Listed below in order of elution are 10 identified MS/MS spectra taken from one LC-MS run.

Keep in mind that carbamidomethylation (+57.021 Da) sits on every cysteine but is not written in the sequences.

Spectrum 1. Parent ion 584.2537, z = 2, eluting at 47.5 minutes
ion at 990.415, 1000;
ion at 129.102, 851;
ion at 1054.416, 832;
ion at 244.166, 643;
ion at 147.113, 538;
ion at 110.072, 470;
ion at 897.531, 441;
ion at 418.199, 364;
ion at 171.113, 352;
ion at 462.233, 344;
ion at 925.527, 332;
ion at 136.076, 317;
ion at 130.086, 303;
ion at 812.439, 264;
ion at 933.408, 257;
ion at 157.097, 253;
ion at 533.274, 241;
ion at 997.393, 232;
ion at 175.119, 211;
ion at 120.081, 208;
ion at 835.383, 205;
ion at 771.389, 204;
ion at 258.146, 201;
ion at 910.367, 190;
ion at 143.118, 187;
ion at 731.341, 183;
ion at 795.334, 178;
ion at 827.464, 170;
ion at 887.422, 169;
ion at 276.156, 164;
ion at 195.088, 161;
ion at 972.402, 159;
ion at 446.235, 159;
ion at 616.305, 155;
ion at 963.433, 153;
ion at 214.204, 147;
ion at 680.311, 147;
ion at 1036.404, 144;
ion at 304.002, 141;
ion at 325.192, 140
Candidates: {"IGSDDM(ox)AWEK": 0.99}
Peaks accounted for:
129.102 y1-H2O
130.086 y1-NH3
143.118 a2
147.113 y1
171.113 b2
258.146 b3
276.156 y2
462.233 y3
533.274 y4
680.311 y5
731.341 y6-CH4SO
795.334 y6
910.367 y7
990.415 y9-CH4SO
997.393 y8
1036.404 y9-H2O
1054.416 y9

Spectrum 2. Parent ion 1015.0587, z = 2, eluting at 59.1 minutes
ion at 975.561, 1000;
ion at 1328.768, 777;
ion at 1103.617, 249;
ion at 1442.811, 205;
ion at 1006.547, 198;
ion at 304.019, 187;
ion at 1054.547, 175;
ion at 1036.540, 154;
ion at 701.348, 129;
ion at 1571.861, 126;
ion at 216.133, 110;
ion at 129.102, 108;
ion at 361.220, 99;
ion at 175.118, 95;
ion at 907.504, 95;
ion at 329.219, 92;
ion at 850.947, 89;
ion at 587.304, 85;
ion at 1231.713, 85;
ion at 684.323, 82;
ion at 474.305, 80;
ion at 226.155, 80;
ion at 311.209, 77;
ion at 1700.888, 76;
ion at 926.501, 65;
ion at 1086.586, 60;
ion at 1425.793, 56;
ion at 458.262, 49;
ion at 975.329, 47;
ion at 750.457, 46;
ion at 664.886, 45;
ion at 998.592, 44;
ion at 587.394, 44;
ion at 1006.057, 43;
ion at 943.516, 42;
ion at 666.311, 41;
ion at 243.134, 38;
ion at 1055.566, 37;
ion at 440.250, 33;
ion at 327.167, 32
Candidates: {"SKIEENPKQPQYIISVR": 0.99}
Peaks accounted for:
175.118 y1
216.133 b2
226.155 PK internal
243.134 IE internal
311.209 b3-H2O
329.219 b3
361.220 y3
440.250 b4-H2O
458.262 b4
474.305 y4
587.304 b5
587.394 y5
664.886 y11^2
684.323 b6-NH3
701.348 b6
750.457 y6
850.947 y14^2
907.504 y15^2
926.501 b8
975.561 y8
1006.057 parent-H2O^2
1006.547 parent-NH3^2
1036.540 b9-H2O
1054.547 b9
1086.586 y9-NH3
1103.617 y9
1231.713 y10
1328.768 y11
1425.793 y12-NH3
1442.811 y12
1571.861 y13
1700.888 y14

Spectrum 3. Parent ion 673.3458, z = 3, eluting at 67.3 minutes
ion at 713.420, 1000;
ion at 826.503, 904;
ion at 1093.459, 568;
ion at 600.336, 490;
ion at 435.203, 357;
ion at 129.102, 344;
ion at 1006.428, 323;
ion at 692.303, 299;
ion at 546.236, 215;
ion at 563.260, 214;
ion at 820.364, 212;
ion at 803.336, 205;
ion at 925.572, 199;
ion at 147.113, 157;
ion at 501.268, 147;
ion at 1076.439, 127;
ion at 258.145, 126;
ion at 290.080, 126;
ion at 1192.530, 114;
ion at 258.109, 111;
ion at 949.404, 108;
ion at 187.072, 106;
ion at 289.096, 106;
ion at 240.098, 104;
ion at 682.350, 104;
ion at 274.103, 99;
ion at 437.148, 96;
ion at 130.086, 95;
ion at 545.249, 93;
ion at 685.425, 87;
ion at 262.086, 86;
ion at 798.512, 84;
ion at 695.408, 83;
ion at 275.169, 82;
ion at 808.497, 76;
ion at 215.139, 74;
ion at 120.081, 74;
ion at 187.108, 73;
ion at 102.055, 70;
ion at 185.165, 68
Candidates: {"KGESVVLLVSGEQEQCQK": 0.99}
Peaks accounted for:
102.055 immonium E
129.102 y1-H2O
130.086 y1-NH3
147.113 y1
187.072 GE internal
187.108 SV internal
240.098 EQ-H2O internal
258.109 EQ internal
258.145 y2-NH3
274.103 GES internal
275.169 y2
289.096 QC internal
435.203 y3
501.268 b5
545.249 y4-H2O
546.236 y4-NH3
563.260 y4
600.336 b6
685.425 a7
692.303 y5
695.408 b7-H2O
713.420 b7
798.512 a8
803.336 y6-NH3
808.497 b8-H2O
820.364 y6
826.503 b8
925.572 b9
949.404 y7
1006.428 y8
1076.439 y9-NH3
1093.459 y9
1192.530 y10

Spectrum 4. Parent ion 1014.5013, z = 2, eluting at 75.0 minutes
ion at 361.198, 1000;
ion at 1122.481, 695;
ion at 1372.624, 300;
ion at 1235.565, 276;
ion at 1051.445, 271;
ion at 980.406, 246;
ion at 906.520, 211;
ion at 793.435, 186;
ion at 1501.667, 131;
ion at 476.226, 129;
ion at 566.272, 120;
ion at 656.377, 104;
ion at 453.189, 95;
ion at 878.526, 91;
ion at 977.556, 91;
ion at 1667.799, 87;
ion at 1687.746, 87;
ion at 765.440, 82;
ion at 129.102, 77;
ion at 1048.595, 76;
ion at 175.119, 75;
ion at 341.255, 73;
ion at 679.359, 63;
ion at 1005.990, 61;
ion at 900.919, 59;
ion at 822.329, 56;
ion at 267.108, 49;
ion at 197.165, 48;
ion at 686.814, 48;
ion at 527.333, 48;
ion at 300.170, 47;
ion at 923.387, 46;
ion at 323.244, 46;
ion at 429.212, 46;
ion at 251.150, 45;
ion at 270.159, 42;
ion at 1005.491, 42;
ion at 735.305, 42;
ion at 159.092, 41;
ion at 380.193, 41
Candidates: {"KVIWEHIAAGTSGSDDWR": 0.99}
Peaks accounted for:
159.092 immonium W
175.119 y1
251.150 HI internal
267.108 EH internal
300.170 IW internal
323.244 b3-H2O
341.255 b3
361.198 y2
380.193 EHI internal
429.212 IWE internal
453.189 WEH internal
476.226 y3
527.333 b4
566.272 IWEH internal
656.377 b5
686.814 y13^2
735.305 y6
765.440 a6
793.435 b6
878.526 a7
900.919 y16^2
906.520 b7
923.387 y8
977.556 b8
980.406 y9
1005.491 parent-H2O^2
1005.990 parent-NH3^2
1048.595 b9
1051.445 y10
1122.481 y11
1235.565 y12
1372.624 y13
1501.667 y14
1667.799 b16
1687.746 y15

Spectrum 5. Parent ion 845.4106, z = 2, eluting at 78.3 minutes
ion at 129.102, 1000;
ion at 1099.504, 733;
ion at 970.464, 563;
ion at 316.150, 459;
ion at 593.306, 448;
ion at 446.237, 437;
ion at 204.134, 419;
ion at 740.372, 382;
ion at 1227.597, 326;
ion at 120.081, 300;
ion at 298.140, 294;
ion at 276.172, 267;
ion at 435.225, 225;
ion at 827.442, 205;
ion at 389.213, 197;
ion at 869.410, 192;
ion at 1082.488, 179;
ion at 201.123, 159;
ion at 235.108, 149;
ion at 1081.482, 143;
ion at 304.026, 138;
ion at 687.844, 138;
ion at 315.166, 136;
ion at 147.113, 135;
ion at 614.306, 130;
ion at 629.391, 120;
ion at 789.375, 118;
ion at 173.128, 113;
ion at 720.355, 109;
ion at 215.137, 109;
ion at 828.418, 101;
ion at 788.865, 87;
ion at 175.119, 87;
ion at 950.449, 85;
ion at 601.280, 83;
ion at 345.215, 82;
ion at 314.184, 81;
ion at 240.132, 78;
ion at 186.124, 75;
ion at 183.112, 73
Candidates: {"LSDFKETEFFGGQGK": 0.99}
Peaks accounted for:
120.081 immonium F
129.102 y1-H2O
147.113 y1
173.128 a2
183.112 b2-H2O
186.124 y2-H2O
201.123 b2
204.134 y2
276.172 FK internal
298.140 b3-H2O
314.184 y3-H2O
315.166 y3-NH3
316.150 b3
389.213 y4
446.237 y5
593.306 y6
614.306 y11^2
687.844 y12^2
720.355 b6
740.372 y7
788.865 y14^2
869.410 y8
950.449 b8
970.464 y9
1081.482 y10-H2O
1082.488 y10-NH3
1099.504 y10
1227.597 y11

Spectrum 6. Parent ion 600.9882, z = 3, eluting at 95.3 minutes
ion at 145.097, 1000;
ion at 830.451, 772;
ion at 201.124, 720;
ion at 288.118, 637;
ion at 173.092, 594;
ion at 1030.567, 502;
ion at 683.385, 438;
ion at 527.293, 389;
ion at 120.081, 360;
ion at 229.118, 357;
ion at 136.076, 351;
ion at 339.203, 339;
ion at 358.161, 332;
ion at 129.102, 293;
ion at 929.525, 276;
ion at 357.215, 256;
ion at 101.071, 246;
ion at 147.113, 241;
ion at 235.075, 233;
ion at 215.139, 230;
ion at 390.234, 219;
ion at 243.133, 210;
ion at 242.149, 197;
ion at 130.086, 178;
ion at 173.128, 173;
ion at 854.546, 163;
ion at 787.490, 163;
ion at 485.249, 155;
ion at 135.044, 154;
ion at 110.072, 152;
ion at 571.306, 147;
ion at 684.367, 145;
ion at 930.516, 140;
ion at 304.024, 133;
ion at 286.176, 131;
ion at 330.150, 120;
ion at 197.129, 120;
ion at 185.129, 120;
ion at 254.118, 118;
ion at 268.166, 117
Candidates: {"TADIELQTVFGVHGSVK": 0.99}
Peaks accounted for:
101.071 immonium Q
110.072 immonium H
120.081 immonium F
129.102 y1-H2O
130.086 y1-NH3
145.097 a2
147.113 y1
173.092 b2
173.128 TV-CO internal
201.124 TV internal
215.139 IE-CO internal
229.118 DI internal
242.149 LQ internal
243.133 IE internal
288.118 b3
358.161 DIE internal
390.234 y4
527.293 y5
571.306 y11-NH3^2
683.385 y7
830.451 y8
929.525 y9
1030.567 y10

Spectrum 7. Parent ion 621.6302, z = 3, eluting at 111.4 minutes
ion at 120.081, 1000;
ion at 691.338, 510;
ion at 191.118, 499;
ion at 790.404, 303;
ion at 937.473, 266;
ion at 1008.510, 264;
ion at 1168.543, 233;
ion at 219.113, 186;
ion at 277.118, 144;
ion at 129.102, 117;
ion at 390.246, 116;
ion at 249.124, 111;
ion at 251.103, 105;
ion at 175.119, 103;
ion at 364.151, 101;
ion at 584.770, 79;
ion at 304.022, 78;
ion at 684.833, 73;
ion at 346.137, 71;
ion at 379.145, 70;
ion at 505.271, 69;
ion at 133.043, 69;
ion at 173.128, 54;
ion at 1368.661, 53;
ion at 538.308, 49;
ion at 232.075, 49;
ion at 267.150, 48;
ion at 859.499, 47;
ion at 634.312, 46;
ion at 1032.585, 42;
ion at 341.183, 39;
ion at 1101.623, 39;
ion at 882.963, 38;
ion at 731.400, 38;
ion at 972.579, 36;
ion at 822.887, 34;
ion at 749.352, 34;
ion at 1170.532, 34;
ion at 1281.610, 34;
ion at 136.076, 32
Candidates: {"AFFESLCAFVGEDSKR": 0.99}
Peaks accounted for:
120.081 immonium F
133.043 immonium C(cam)
175.119 y1
191.118 a2
219.113 b2
232.075 CA internal
249.124 FE-CO internal
277.118 FE internal
346.137 FES-H2O internal
364.151 FES internal
379.145 CAF internal
390.246 y3
505.271 y4
584.770 y10^2
634.312 y5
684.833 y12^2
691.338 y6
749.352 y13^2
790.404 y7
822.887 y14^2
937.473 y8
1008.510 y9
1168.543 y10
1368.661 y12
Probably co-isolated: VGFDTELELKDTLNIR (3+, m/z 621.67): y6 731.400, y7 859.499, y8 972.579, y9 1101.623

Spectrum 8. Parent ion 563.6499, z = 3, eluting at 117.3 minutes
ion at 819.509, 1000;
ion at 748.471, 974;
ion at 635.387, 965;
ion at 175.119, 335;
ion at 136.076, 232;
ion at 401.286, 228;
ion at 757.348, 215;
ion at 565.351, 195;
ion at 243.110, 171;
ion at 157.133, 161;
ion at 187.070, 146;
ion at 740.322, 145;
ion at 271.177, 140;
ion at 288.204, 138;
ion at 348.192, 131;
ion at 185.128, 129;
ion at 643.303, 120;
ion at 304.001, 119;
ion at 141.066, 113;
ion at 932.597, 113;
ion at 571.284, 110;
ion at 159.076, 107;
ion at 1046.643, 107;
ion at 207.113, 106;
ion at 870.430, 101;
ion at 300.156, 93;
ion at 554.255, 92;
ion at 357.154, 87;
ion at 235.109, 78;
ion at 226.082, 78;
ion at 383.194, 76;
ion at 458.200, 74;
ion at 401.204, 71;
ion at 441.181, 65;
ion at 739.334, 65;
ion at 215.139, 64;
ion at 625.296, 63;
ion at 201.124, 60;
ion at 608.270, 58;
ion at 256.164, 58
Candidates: {"ADITNQNIALAYLLR": 0.99}
Peaks accounted for:
136.076 immonium Y
157.133 IA-CO internal
159.076 a2
175.119 y1
185.128 IA internal
187.070 b2
207.113 AY-CO internal
215.139 IT internal
235.109 AY internal
243.110 NQ internal
256.164 ALA internal
271.177 y2-NH3
288.204 y2
300.156 b3
348.192 LAY internal
357.154 NQN internal
383.194 b4-H2O
401.204 b4
401.286 y3
458.200 TNQN internal
625.296 b6-H2O
635.387 y5
643.303 b6
739.334 b7-H2O
740.322 b7-NH3
748.471 y6
757.348 b7
819.509 y7
870.430 b8
932.597 y8
1046.643 y9

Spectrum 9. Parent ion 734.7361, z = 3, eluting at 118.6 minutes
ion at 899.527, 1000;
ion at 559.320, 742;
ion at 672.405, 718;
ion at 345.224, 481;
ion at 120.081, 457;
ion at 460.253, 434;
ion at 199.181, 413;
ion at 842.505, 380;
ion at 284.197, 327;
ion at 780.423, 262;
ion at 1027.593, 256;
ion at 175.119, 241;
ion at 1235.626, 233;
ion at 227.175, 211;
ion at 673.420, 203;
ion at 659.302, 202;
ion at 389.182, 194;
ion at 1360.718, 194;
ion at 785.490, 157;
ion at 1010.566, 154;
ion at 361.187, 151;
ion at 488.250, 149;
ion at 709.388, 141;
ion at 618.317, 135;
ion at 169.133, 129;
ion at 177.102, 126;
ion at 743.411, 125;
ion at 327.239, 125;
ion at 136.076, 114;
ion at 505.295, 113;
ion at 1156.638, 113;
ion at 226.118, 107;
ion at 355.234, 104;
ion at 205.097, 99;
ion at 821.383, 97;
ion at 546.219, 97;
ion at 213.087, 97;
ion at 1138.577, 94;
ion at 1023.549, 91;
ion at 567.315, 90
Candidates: {"LIGAPAGYVGFEQGGLLVDAVR": 0.99}
Peaks accounted for:
120.081 immonium F
136.076 immonium Y
175.119 y1
177.102 GF-CO internal
199.181 a2
205.097 GF internal
226.118 GAP internal
227.175 b2
284.197 b3
327.239 a4
345.224 y3
355.234 b4
389.182 PAGY internal
460.253 y4
488.250 PAGYV internal
505.295 y10-H2O^2
559.320 y5
672.405 y6
743.411 b8
785.490 y7
842.505 y8
899.527 y9
1010.566 y10-NH3
1027.593 y10
1156.638 y11
1360.718 y13
Probably co-isolated: IEADMVIPVPDSGVAAALGYSK (3+, m/z 735.05): y5 567.315, b6 659.302, y7 709.388, y8 780.423, y11 1023.549, y12 1138.577, y13 1235.626

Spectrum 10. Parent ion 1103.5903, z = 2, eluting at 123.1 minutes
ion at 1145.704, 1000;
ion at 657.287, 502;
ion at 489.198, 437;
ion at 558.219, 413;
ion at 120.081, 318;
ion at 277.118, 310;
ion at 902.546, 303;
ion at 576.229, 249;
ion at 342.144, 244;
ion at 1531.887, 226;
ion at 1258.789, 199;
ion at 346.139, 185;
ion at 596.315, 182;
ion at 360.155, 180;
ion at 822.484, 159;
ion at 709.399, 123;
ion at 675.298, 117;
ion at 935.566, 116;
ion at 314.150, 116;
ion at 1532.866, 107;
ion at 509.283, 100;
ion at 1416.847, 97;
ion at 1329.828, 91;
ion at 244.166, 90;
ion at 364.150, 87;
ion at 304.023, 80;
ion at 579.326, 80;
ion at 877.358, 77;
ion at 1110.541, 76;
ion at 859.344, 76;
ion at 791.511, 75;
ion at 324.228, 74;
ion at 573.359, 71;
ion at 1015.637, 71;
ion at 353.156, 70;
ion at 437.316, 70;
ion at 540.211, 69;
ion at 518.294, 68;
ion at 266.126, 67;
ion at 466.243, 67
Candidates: {"(pyro)-QTFESVDSALPIILLSHQPK": 0.99}
Peaks accounted for:
120.081 immonium F
244.166 y2
266.126 HQ internal
277.118 FE internal
324.228 LPI internal
342.144 b3-H2O
346.139 FES-H2O internal
353.156 SHQ internal
360.155 b3
364.150 FES internal
437.316 LPII internal
466.243 LSHQ internal
489.198 b4
509.283 y4
558.219 b5-H2O
573.359 y10^2
576.229 b5
596.315 y5
657.287 b6-H2O
675.298 b6
709.399 y6
822.484 y7
859.344 b8-H2O
877.358 b8
935.566 y8
1145.704 y10
1258.789 y11
1329.828 y12
1416.847 y13
1531.887 y14

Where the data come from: Species sampled: Helicobacter cinaedi CCUG 18818 = ATCC BAA-847. Conditions of this sample: strain: ATCC BAA-847. Protease for the digest: trypsin. Acquisition instrument: Q Exactive HF.